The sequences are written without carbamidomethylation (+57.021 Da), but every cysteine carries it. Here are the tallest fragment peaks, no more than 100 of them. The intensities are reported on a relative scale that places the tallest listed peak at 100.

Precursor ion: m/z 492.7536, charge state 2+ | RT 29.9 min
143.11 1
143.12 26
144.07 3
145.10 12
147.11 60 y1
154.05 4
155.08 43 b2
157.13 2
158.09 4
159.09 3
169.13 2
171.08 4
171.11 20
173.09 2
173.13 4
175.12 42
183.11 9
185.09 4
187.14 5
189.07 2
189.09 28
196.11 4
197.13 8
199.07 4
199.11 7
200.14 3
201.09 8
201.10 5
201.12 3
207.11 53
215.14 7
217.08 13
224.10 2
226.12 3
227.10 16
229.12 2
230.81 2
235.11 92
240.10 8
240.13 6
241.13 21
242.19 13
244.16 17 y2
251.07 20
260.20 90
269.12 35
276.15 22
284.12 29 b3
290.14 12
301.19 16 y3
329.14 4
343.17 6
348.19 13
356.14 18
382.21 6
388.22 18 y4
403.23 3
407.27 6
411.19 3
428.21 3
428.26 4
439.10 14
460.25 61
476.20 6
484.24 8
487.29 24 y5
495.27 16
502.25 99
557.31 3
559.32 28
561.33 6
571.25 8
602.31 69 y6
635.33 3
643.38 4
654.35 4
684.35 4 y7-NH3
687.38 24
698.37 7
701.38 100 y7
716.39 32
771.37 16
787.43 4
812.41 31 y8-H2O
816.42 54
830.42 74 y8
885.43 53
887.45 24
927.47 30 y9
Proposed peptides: {"GPEVDVSGPK": "99%"}
Modified residues: none
Chemical formula: C42H69N11O16
Theoretical neutral mass: 983.4924 Da
Intensity explained: 30%
Bond coverage: 9 of 9
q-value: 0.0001
Neutral mass: 983.493 Da
Residues whose order the peaks leave open: none

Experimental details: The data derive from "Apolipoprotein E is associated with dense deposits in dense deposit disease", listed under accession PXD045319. Sample: Homo sapiens. Recorded for this sample: material: laser-microdissected glomeruli (FFPE kidney biopsy); clinical group: dense deposit disease. Enzymatic digestion was performed using trypsin.